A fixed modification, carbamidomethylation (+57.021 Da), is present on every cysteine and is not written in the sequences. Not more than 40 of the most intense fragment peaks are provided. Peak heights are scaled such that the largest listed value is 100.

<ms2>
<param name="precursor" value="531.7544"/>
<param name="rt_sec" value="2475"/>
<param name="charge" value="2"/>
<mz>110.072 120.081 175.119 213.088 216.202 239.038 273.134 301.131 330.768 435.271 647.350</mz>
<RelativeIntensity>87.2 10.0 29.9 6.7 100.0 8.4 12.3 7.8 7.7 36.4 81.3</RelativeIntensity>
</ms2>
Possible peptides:
1) HYDPDFLR (98%)
Modifications: none
Share of listed intensity explained: 70%
Cleavages seen: 4 of 7
Organism: Mus musculus
Measured neutral mass: 1061.494 Da
Residues whose order the peaks leave open: H1-Y2, P4-D5, F6-L7
Marked peaks:
- y1 +R, 175.119
- y3 +FL, 435.271
- y5 +PD, 647.350
- b2 +HY, 301.131
- a2, 273.134
- internal DP, 213.088
- immonium H, 110.072
- immonium F, 120.081

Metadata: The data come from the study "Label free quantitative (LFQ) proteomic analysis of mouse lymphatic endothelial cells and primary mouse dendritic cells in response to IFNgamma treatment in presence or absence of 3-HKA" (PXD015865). The specimen is from Mus musculus. Label-free proteomics of mouse lymphatic endothelial cells and primary dendritic cells treated with IFN-gamma with or without the biogenic amine 3-HKA. Lysates were fractionated by 1D gel into bands and analysed in triplicate to find pathways that 3-HKA changes. Sample details: extract: total cell lysate, 1D gel bands. Protease used: trypsin. Instrument: Q Exactive.